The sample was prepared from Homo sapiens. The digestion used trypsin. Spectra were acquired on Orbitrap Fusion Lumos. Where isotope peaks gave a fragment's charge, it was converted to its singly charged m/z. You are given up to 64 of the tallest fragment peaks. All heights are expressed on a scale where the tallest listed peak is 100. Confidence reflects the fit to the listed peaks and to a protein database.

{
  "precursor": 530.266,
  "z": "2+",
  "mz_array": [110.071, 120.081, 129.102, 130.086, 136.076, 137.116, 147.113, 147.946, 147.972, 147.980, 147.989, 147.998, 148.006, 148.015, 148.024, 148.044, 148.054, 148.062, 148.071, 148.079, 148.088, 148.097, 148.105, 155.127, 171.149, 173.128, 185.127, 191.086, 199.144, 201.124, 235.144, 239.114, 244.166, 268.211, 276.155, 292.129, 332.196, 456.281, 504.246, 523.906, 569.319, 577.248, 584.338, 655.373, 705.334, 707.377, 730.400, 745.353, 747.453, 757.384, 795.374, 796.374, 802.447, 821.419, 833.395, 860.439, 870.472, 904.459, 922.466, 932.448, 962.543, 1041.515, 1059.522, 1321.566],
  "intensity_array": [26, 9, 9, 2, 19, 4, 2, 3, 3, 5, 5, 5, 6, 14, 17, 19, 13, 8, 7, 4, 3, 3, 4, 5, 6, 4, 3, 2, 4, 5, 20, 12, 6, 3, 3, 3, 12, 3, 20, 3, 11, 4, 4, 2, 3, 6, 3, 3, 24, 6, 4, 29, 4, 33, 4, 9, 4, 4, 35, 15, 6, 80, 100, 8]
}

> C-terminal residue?
R = arginine.

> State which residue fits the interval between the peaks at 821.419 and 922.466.
The two peaks differ by 101.047; this matches threonine (T), residue mass 101.048.

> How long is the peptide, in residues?
Residues: 8.

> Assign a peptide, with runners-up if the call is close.
HTNFVEFR(+10.01), 99%

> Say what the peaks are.
1059.522: prec, 922.466: y7, 821.419: y6, 110.071: imm H, 332.196: y2, 239.114: b2, 120.081: imm F, 707.377: y5, 904.459: y7-H2O, 185.127: y1

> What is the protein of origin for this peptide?
AP-2 complex subunit sigma (AP2S1, P53680), residues 46 to 53.

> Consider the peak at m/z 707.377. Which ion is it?
For m/z 707.377, the assignment is y5: the last 5 residues (FVEFR), charge 1+.

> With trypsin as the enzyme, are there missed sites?
No missed sites.